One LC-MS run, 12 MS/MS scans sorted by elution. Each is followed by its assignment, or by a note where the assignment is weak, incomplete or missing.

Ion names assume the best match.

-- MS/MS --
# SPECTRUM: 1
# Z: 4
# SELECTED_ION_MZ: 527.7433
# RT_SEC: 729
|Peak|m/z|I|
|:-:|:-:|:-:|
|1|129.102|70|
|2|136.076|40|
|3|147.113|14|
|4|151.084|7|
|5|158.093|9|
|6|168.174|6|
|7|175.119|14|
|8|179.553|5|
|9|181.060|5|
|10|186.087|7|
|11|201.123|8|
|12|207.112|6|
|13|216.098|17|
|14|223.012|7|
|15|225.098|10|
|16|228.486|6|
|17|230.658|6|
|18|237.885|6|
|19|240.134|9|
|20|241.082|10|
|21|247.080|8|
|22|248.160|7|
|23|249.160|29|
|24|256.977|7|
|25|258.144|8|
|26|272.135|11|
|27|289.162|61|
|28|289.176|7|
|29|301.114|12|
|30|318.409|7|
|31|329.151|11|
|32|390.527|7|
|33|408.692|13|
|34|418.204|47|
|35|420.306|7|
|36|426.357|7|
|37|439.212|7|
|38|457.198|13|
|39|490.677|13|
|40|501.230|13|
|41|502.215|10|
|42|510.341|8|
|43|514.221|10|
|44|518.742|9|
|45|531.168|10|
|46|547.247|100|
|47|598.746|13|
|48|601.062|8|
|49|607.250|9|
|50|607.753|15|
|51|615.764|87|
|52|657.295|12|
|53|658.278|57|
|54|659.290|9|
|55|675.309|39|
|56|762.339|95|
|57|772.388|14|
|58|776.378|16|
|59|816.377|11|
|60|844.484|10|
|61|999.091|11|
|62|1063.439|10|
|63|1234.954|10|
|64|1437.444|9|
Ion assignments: 175.12 [y1], 289.16 [y2], 418.20 [y3], 547.25 [y4], 675.31 [y5], 762.34 [y6], 258.14 [b2], 502.22 [b4], 816.38 [b7], 408.69 [b7 2+], 501.23 [b9 2+], 615.76 [b11 2+], 158.09 [y1-NH3], 272.14 [y2-NH3], 657.30 [y5-H2O], 658.28 [y5-NH3], 329.15 [y5-H2O 2+], 240.13 [b2-H2O], 457.20 [b8-NH3 2+], 607.25 [b11-NH3 2+], 186.09 [int NA], 201.12 [int IS], 216.10 [int SQ], 301.11 [int ADN], 607.75 [b11-NH3 2+ isotope]
Proposed peptide: KEEDKADNANDISQEENR with an M+3 precursor
Confidence: 99%
Also possible: none in contention
PTMs: none | Molecular formula: C82H133N27O38 | Protein's organism: Saccharomyces cerevisiae | Order not shown by the fragments: K1-E2, E3-D4, K5-D7, N8-A9, N10-D11

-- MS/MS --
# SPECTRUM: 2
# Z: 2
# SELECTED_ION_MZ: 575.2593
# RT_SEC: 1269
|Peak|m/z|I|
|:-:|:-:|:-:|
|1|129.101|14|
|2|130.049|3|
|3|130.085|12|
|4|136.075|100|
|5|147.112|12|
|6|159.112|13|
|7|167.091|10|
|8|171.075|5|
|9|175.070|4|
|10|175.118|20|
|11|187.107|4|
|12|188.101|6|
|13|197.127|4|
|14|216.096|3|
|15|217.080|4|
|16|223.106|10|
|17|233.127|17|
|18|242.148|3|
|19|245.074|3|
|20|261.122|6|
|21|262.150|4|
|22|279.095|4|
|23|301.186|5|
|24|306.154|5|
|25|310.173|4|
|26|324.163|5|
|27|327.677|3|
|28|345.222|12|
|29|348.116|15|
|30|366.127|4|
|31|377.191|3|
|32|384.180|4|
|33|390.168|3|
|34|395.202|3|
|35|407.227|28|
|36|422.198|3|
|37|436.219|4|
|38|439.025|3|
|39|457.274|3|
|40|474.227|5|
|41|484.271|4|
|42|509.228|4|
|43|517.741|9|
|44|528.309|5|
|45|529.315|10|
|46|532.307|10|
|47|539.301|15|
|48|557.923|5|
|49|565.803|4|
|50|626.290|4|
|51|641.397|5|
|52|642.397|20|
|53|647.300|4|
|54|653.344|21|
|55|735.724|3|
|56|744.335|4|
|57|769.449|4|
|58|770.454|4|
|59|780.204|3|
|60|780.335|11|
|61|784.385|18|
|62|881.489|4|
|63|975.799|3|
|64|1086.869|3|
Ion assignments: 175.12 [y1], 345.22 [y3], 539.30 [y4], 653.34 [y5], 784.39 [y6], 474.23 [y7 2+], 517.74 [y8 2+], 366.13 [b3], 384.18 [y6-NH3 2+], 509.23 [y8-NH3 2+], 348.12 [b3-H2O], 175.07 [a2], 136.08 [imm(Y)]
Proposed peptide: DSYMNH(cam)GLR
Confidence: 75%
Also possible: anything else - 25%

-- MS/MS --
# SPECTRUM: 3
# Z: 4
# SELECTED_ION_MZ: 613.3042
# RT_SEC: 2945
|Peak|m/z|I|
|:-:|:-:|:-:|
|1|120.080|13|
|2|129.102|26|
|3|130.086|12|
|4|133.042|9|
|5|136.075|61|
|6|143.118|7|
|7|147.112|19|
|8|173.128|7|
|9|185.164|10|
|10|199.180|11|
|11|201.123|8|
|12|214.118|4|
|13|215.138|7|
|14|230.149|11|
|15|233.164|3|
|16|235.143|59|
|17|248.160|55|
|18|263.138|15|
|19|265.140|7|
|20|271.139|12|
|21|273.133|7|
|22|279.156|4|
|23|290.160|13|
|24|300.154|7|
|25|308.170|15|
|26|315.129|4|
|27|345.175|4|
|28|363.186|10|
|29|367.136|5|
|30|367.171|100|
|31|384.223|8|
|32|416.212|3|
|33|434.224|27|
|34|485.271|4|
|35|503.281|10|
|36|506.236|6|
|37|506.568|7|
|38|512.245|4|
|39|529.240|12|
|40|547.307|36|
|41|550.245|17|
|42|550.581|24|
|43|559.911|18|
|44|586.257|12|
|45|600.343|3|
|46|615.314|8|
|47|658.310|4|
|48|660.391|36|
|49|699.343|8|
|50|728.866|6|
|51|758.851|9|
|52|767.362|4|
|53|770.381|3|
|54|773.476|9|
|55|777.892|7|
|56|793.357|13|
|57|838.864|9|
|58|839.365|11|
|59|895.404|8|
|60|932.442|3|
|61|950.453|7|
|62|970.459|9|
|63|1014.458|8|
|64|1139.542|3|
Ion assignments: 147.11 [y1], 248.16 [y2], 363.19 [y3], 434.22 [y4], 547.31 [y5], 660.39 [y6], 773.48 [y7], 308.17 [b3], 586.26 [b5], 699.34 [b6], 770.38 [b7], 970.46 [b9], 658.31 [b12 2+], 758.85 [b14 2+], 506.24 [b14 3+], 838.86 [b15 2+], 895.40 [b16 2+], 129.10 [y1-H2O], 130.09 [y1-NH3], 230.15 [y2-H2O], 345.18 [y3-H2O], 416.21 [y4-H2O], 290.16 [b3-H2O], 143.12 [a2], 300.15 [int DLA], 529.24 [int LHYD], 133.04 [imm(C(cam))], 136.08 [imm(Y)], 506.57 [b14 3+ isotope], 839.37 [b15 2+ isotope]
Proposed peptide: GLHYDLAAEHAHSNC(cam)LLIADTK with an M+1 precursor
Confidence: 99%
Also possible: none in contention
PTMs: carbamidomethylation on C15 | Molecular formula: C106H165N31O34S | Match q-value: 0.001 | Protein's organism: Saccharomyces cerevisiae | Order not shown by the fragments: G1-H3, Y4-D5, A8-E9, H10-H12, S13-N14

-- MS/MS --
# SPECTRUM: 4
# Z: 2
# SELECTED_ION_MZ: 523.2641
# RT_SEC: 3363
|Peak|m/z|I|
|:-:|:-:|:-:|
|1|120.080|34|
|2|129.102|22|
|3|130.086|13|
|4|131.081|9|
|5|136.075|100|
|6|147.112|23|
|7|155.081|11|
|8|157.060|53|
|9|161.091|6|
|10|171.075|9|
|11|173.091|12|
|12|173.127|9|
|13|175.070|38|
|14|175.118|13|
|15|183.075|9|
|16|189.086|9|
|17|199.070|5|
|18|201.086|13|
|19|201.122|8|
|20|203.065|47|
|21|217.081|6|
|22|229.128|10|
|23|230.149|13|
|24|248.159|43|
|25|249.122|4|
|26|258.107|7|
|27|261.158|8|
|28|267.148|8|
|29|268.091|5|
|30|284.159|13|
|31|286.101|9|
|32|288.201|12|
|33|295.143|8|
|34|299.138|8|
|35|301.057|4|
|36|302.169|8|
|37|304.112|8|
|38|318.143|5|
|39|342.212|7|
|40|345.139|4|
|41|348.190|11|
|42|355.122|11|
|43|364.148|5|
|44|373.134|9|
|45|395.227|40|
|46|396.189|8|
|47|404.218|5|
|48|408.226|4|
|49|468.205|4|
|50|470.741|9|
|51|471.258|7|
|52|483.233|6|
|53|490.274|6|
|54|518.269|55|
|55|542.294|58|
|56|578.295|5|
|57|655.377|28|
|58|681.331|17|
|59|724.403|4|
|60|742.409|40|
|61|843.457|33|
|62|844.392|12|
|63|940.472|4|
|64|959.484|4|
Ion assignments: 147.11 [y1], 248.16 [y2], 395.23 [y3], 542.29 [y4], 655.38 [y5], 742.41 [y6], 843.46 [y7], 203.07 [b2], 304.11 [b3], 129.10 [y1-H2O], 130.09 [y1-NH3], 230.15 [y2-H2O], 724.40 [y6-H2O], 940.47 [y8-H2O], 470.74 [y8-H2O 2+], 286.10 [b3-H2O], 373.13 [b4-H2O], 175.07 [a2], 161.09 [int TS-CO], 171.08 [int TS-H2O], 173.13 [int SI-CO], 189.09 [int TS], 199.07 [int DT-H2O], 201.12 [int SI], 217.08 [int DT], 249.12 [int FT], 261.16 [int IF], 267.15 [int FF-CO], 284.16 [int TSI-H2O], 295.14 [int FF], 302.17 [int TSI], 348.19 [int SIF], 396.19 [int FFT], 408.23 [int IFF], 120.08 [imm(F)]
Proposed peptide: SDTSIFFTK
Confidence: 99%
Also possible: none in contention
PTMs: none | Molecular formula: C48H72N10O16 | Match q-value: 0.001 | Protein's organism: Saccharomyces cerevisiae | Specificity: one end was not made by the enzyme | Order not shown by the fragments: S1-D2

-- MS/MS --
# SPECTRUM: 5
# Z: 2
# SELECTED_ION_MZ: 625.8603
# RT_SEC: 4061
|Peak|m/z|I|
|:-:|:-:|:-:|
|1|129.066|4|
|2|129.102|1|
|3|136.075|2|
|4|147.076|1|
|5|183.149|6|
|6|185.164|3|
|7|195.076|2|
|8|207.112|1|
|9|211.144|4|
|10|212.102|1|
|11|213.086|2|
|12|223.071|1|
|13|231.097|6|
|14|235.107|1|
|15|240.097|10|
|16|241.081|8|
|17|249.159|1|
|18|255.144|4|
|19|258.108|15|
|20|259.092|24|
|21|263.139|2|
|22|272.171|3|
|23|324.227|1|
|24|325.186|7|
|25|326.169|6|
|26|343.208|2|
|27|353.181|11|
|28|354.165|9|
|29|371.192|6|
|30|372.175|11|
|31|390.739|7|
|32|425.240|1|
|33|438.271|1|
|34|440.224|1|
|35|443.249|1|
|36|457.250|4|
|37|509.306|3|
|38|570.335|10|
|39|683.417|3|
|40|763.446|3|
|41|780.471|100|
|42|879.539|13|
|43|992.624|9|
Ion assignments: 272.17 [y2], 343.21 [y3], 457.25 [y4], 570.34 [y5], 683.42 [y6], 780.47 [y7], 390.74 [y7 2+], 879.54 [y8], 992.62 [y9], 258.11 [b2], 371.19 [b3], 255.14 [y2-NH3], 440.22 [y4-NH3], 763.45 [y7-NH3], 240.10 [b2-H2O], 241.08 [b2-NH3], 353.18 [b3-H2O], 354.17 [b3-NH3], 183.15 [int PI-CO], 211.14 [int PI], 324.23 [int PIL], 438.27 [int QIVP], 509.31 [int PILNA]
Proposed peptide: EQIVPILNAPR with an M+1 precursor
Confidence: 55%
Also possible: EQ(deam)IVPILNAPR - 30%
Protein's organism: Saccharomyces cerevisiae

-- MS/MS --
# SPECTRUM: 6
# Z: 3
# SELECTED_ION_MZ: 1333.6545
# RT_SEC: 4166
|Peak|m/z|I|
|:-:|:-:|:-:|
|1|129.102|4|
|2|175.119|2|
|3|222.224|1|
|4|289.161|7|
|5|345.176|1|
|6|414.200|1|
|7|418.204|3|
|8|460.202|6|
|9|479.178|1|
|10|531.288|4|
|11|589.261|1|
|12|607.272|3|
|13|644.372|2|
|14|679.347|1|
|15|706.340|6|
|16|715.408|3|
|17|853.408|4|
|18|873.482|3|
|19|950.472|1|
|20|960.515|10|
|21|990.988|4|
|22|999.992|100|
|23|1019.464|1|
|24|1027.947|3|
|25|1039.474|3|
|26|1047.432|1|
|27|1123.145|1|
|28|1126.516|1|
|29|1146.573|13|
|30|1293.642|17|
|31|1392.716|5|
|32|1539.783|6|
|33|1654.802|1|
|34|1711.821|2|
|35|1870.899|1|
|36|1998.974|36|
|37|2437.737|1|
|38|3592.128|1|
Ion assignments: 175.12 [y1], 531.29 [y4], 644.37 [y5]
Proposed peptide: RAHHNPTYYGIEDDTSTAGVSEHLSSLIDSTLENLR
Confidence: 55%
Also possible: anything else - 45%

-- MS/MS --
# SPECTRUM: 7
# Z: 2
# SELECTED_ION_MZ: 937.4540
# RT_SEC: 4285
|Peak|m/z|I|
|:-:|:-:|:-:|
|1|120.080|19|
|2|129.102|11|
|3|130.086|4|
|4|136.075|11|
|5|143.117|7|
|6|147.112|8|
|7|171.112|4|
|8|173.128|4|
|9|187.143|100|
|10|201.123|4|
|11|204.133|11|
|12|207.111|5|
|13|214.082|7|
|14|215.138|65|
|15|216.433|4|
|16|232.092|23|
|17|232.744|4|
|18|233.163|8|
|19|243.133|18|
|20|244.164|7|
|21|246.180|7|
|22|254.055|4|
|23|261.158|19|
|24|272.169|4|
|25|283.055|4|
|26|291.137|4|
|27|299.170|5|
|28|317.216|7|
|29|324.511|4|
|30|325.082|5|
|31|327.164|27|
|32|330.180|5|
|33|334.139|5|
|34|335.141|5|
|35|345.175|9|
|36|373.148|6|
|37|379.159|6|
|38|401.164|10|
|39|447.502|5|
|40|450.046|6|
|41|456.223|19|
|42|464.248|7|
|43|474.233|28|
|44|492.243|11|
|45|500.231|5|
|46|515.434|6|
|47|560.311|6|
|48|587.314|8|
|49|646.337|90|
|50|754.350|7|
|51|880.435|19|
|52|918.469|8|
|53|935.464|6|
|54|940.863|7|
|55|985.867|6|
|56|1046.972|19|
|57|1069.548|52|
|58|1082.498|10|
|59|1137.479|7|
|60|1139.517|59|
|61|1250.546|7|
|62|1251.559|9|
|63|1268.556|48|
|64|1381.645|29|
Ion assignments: 147.11 [y1], 246.18 [y2], 646.34 [y6], 880.44 [y8], 1082.50 [y10], 1139.52 [y11], 1268.56 [y12], 1381.65 [y13], 232.09 [b3], 345.18 [b4], 492.24 [b5], 129.10 [y1-H2O], 130.09 [y1-NH3], 1250.55 [y12-H2O], 214.08 [b3-H2O], 327.16 [b4-H2O], 474.23 [b5-H2O], 587.31 [b6-H2O], 464.25 [a5], 173.13 [int SL-CO], 201.12 [int SL], 215.14 [int IE-CO], 233.16 [int LF-CO], 243.13 [int IE], 261.16 [int LF], 401.16 [int PSSE], 500.23 [int PSSEV], 120.08 [imm(F)], 1251.56 [y12-H2O isotope]
Proposed peptide: SGSLFIEGSDSFPSSEVK with an M+1 precursor
Confidence: 90%
Also possible: none in contention
PTMs: none | Molecular formula: C82H125N19O31 | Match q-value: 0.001 | Protein's organism: Saccharomyces cerevisiae | Order not shown by the fragments: S1-S3, S9-D10, S11-F12, P13-E16

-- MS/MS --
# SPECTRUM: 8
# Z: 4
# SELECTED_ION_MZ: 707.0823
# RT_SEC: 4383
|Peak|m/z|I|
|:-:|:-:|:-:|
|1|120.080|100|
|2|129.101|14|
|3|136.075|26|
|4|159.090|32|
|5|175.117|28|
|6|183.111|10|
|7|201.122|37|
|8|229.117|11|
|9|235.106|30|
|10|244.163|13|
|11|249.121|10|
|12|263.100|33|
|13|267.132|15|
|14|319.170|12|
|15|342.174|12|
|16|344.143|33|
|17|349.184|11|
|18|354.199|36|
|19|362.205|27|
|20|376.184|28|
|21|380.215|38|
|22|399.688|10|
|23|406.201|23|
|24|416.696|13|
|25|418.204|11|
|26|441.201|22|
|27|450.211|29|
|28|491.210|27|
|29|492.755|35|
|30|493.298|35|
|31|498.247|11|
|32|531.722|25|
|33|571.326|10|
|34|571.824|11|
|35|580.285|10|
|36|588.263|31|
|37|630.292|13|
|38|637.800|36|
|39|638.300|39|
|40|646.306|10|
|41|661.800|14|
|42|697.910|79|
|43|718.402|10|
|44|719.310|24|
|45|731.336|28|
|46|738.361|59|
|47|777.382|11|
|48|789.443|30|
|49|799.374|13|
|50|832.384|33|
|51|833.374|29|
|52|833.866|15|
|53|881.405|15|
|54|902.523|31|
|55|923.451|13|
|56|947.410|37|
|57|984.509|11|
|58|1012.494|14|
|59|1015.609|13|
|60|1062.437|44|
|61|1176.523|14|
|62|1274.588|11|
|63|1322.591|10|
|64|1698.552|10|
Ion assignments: 175.12 [y1], 319.17 [y3], 406.20 [y4], 630.29 [y6], 731.34 [y7], 832.38 [y8], 416.70 [y8 2+], 947.41 [y9], 1062.44 [y10], 531.72 [y10 2+], 588.26 [y11 2+], 1322.59 [y12], 661.80 [y12 2+], 719.31 [y13 2+], 342.17 [b6 2+], 399.69 [b7 2+], 450.21 [b8 2+], 1012.49 [b9], 580.29 [b10 2+], 1274.59 [b11], 637.80 [b11 2+], 881.41 [b8-H2O], 441.20 [b8-H2O 2+], 984.51 [a9], 201.12 [int DI-CO], 229.12 [int DI], 235.11 [int FD-CO], 263.10 [int FD], 344.14 [int DID], 362.21 [int TLF], 376.18 [int LFD], 491.21 [int FDID], 120.08 [imm(F)], 638.30 [b11 2+ isotope]
Proposed peptide: RKPGEDDTLFDIDFLDDTTSHSGSR with an M+1 precursor
Confidence: 99%
Also possible: none in contention
PTMs: none | Molecular formula: C119H182N34O46 | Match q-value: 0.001 | Protein's organism: Saccharomyces cerevisiae | Order not shown by the fragments: R1-D6, S20-H21, G23-S24

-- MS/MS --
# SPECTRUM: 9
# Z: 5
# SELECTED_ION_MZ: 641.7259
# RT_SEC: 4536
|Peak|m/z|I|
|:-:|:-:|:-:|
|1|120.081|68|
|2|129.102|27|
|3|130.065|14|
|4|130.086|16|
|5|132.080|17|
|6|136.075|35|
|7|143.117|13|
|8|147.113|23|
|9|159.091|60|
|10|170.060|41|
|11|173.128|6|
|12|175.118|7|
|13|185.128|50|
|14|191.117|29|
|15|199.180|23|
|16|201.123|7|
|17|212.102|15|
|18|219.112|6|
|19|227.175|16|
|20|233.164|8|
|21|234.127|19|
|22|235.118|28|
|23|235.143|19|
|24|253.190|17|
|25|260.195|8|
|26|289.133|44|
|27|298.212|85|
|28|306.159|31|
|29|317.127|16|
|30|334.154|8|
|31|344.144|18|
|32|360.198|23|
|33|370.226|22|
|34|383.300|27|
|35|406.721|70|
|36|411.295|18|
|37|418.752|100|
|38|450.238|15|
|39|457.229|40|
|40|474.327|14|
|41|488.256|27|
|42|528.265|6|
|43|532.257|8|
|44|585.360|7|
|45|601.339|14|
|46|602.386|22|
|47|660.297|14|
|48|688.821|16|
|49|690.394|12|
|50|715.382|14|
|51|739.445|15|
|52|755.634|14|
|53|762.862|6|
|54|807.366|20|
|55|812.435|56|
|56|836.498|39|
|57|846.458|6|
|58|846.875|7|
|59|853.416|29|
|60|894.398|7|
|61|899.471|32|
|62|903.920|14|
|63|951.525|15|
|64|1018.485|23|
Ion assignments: 147.11 [y1], 260.20 [y2], 474.33 [y4], 602.39 [y5], 739.45 [y6], 370.23 [y6 2+], 836.50 [y7], 418.75 [y7 2+], 951.53 [y8], 334.15 [b2], 532.26 [b13 3+], 129.10 [y1-H2O], 130.09 [y1-NH3], 585.36 [y5-NH3], 846.88 [b14-NH3 2+], 306.16 [a2], 690.39 [int PHQTLL], 120.08 [imm(F)], 159.09 [imm(W)]
Proposed peptide: WFLSERPPNC(cam)HVADLETSLDPHQTLLK with an M+1 precursor
Confidence: 85%
Also possible: anything else - 15%
PTMs: carbamidomethylation on C10 | Molecular formula: C143H219N39O43S | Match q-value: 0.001 | Protein's organism: Saccharomyces cerevisiae | Order not shown by the fragments: W1-F2, L3-A13, D14-L19, T24-L25

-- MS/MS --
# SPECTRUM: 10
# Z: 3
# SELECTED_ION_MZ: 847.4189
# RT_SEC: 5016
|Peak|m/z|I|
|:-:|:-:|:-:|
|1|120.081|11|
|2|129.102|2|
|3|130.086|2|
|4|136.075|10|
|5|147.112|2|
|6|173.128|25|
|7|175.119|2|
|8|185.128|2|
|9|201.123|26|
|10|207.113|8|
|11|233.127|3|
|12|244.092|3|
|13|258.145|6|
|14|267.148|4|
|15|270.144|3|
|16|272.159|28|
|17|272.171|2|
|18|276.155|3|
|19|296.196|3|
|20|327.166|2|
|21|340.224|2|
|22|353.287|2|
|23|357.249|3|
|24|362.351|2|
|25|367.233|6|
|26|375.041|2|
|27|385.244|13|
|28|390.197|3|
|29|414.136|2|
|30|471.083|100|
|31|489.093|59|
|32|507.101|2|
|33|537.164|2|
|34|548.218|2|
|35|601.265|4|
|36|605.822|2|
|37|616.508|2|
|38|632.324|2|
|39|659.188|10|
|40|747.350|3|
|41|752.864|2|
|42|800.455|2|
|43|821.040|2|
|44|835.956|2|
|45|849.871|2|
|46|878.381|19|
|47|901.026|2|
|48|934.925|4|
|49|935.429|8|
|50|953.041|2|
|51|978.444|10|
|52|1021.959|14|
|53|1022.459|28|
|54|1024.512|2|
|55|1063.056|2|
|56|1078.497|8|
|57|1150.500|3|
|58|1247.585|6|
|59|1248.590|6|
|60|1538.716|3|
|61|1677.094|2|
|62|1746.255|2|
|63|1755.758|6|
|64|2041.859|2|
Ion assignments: 147.11 [y1], 276.16 [y2], 390.20 [y3], 632.32 [y5], 747.35 [y6], 1247.59 [y11], 1538.72 [y13], 849.87 [y14 2+], 1755.76 [y15], 878.38 [y15 2+], 934.93 [y16 2+], 978.44 [y17 2+], 1021.96 [y18 2+], 1078.50 [y19 2+], 201.12 [b2], 272.16 [b3], 385.24 [b4], 129.10 [y1-H2O], 130.09 [y1-NH3], 258.15 [y2-H2O], 367.23 [b4-H2O], 173.13 [a2], 357.25 [a4], 185.13 [int LA], 244.09 [int NE], 120.08 [imm(F)], 136.08 [imm(Y)], 935.43 [y16 2+ isotope], 1022.46 [y18 2+ isotope], 1248.59 [y11 isotope]
Proposed peptide: SLALLSSLGC(cam)YQD(-h2o)GFAKDEINEK
Confidence: 80%
Also possible: anything else - 20%

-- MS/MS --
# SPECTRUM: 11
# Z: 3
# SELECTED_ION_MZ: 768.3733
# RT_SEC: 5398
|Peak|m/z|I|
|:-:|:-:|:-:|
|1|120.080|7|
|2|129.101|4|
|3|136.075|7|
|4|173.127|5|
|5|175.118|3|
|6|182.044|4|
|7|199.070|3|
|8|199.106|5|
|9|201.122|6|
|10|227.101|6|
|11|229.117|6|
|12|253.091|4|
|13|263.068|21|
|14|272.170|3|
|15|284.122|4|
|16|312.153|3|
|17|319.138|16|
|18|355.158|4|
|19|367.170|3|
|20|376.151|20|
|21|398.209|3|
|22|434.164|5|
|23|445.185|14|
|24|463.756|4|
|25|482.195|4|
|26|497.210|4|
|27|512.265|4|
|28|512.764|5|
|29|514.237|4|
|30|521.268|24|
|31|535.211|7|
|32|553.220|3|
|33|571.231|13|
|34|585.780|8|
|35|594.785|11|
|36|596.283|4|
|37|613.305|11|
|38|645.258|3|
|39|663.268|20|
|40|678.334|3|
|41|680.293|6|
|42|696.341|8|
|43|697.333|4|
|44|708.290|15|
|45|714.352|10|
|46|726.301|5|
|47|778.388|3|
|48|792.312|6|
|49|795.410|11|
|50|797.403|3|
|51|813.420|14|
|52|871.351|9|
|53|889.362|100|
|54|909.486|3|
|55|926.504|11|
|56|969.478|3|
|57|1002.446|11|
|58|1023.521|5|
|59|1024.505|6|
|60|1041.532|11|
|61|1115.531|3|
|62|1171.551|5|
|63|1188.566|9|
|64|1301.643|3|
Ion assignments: 319.14 [y2], 434.16 [y3], 535.21 [y4], 663.27 [y6], 792.31 [y7], 889.36 [y8], 445.19 [y8 2+], 1002.45 [y9], 1115.53 [y10], 367.17 [b3], 514.24 [b4], 613.31 [b5], 714.35 [b6], 813.42 [b7], 926.50 [b8], 463.76 [b8 2+], 1041.53 [b9], 521.27 [b9 2+], 1188.57 [b10], 594.79 [b10 2+], 1301.64 [b11], 645.26 [y6-H2O], 871.35 [y8-H2O], 680.29 [y12-H2O 2+], 497.21 [b4-NH3], 596.28 [b5-NH3], 696.34 [b6-H2O], 795.41 [b7-H2O], 398.21 [b7-H2O 2+], 1023.52 [b9-H2O], 1024.51 [b9-NH3], 512.27 [b9-H2O 2+], 585.78 [b10-H2O 2+], 173.13 [int VT-CO], 199.11 [int PE-CO], 201.12 [int VT], 227.10 [int PE], 229.12 [int LD], 253.09 [int DH], 263.07 [int DM(ox)], 284.12 [int PEG], 355.16 [int PEGA], 376.15 [int LDM(ox)], 571.23 [int PEGATD], 120.08 [imm(F)], 136.08 [imm(Y)], 512.76 [b9-H2O 2+ isotope]
Proposed peptide: QTHFVTVLDM(ox)LLPEGATDHY
Confidence: 99%
Also possible: none in contention
PTMs: oxidation on M10 | Molecular formula: C103H155N25O33S | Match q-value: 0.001 | Protein's organism: Saccharomyces cerevisiae | Specificity: one end was not made by the enzyme | Order not shown by the fragments: Q1-H3, G15-A16, H19-Y20

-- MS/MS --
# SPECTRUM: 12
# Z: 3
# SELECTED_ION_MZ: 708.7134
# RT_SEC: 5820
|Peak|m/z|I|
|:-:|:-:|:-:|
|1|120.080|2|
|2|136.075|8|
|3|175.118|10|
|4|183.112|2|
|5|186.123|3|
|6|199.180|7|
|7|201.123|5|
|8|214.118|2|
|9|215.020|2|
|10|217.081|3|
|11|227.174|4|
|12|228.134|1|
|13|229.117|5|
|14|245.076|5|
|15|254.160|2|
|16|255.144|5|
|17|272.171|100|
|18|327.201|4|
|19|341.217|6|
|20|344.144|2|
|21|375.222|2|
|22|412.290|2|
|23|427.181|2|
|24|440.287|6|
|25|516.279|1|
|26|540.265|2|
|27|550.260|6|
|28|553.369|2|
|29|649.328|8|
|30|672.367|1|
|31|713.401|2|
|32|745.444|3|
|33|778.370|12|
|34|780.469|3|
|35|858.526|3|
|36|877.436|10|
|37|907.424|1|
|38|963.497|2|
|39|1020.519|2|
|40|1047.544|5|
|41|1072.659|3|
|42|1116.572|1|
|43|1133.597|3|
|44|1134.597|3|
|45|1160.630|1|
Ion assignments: 175.12 [y1], 272.17 [y2], 550.26 [y4], 649.33 [y5], 778.37 [y6], 877.44 [y7], 1047.54 [y9], 1160.63 [y10], 227.17 [b2], 341.22 [b3], 440.29 [b4], 553.37 [b5], 713.40 [b6], 963.50 [b8], 1133.60 [b10], 254.16 [y2-H2O], 255.14 [y2-NH3], 1116.57 [b10-NH3], 199.18 [a2], 412.29 [a4], 186.12 [int NV-CO], 201.12 [int VE-CO], 214.12 [int NV], 228.13 [int IN], 229.12 [int VE], 327.20 [int INV], 136.08 [imm(Y)], 1134.60 [b10 isotope]
Proposed peptide: IINVLC(cam)SYLGLVEVYDPR with an M+1 precursor
Confidence: 99%
Also possible: none in contention
PTMs: carbamidomethylation on C6 | Molecular formula: C97H155N23O28S | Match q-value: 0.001 | Protein's organism: Saccharomyces cerevisiae | Order not shown by the fragments: S7-Y8, Y15-D16

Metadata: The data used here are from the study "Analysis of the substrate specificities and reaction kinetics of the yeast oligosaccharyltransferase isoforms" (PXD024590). The sample comes from Saccharomyces cerevisiae. Immunopurified OST complexes (Ost4-1D4 tag) digested by FASP with trypsin; for site occupancy, peptides deglycosylated with EndoH; C18 ZipTip desalting; nanoLC C18 on Q Exactive, HCD data-dependent MS/MS (400–2000 m/z for occupancy, 800–2000 m/z for glycoprofiling). The sample: strain: BY4742 derivative; material: purified oligosaccharyltransferase complex; genotype: OST3 complex only (ost6 deletion, OST3 overexpression, OST4-1D4 tag); extract: tryptic peptides, EndoH deglycosylated. Proteolysis was carried out with trypsin. Measured on Q Exactive (HCD).